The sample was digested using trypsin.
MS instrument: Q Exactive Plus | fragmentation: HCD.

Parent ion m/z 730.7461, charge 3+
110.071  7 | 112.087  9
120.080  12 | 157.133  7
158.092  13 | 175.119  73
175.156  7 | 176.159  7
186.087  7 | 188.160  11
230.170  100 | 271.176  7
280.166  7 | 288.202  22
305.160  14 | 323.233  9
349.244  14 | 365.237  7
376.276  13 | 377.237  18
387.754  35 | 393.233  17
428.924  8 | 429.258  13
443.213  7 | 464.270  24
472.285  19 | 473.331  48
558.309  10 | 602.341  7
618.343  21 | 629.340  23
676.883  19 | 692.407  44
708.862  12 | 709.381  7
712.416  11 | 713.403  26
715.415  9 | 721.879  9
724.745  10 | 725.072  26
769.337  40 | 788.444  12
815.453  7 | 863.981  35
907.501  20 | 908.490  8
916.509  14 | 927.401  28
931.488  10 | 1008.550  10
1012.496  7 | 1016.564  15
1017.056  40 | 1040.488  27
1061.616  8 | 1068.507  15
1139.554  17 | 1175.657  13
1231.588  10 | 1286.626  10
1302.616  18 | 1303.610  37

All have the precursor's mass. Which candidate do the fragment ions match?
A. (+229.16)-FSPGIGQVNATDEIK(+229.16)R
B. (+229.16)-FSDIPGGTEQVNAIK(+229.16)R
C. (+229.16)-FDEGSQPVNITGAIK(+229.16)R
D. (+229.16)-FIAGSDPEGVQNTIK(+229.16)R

A.

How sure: 95%
Fragment matches: 112.087 Imm-R-17, 120.080 Imm-F, 158.092 y1-17, 175.119 y1, 230.170 cleaved tag, 323.233 y3^2, 349.244 a1, 377.237 b1, 387.754 y4^2, 464.270 b2, 618.343 b4, 715.415 int. DEIK(+229.16), 724.745 parent-18^3, 725.072 parent-17^3, 788.444 b6, 815.453 y13^2, 863.981 y14^2, 907.501 y15^2, 916.509 b7, 1008.550 b15^2, 1061.616 y7, 1175.657 y8
Likely co-fragmented peptide: (+229.16)-YC(+57.02)TDTGIVFR/2 at m/z 730.87, with 692.407 y6, 769.337 b4, 927.401 b6, 1040.488 b7, 1068.507 y9, 1139.554 b8, 1286.626 b9